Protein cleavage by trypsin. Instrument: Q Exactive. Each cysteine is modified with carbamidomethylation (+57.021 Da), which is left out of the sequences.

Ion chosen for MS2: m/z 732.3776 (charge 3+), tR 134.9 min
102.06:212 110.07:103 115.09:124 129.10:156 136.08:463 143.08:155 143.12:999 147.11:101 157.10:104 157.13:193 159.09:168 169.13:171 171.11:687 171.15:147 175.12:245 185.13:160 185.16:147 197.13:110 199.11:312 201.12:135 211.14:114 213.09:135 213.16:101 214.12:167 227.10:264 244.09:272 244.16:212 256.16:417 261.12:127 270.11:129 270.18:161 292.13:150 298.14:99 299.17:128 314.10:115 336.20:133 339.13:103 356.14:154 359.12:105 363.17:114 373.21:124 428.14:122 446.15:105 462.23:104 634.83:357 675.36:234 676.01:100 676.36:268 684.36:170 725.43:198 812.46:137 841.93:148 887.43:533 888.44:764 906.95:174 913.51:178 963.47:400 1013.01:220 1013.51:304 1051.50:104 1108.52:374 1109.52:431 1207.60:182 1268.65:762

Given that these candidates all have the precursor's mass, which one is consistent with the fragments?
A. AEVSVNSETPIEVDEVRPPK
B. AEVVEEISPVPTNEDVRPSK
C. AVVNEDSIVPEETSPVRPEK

C - AVVNEDSIVPEETSPVRPEK.

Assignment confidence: 0.99
Peak annotations:
ion	m/z
Imm-E	102.06
y1-H2O	129.10
a2	143.12
y1	147.11
b2	171.11
b3	270.18
int. PEE	356.14
int. NED	359.12
y3	373.21
int. NEDS	446.15
y11^2+	634.83
y12-H2O^2+	675.36
y12^2+	684.36
y6	725.43
y7	812.46
y15^2+	841.93
y8	913.51
y17^2+	963.47
y18^2+	1013.01
y18^2+ isotope	1013.51
y11	1268.65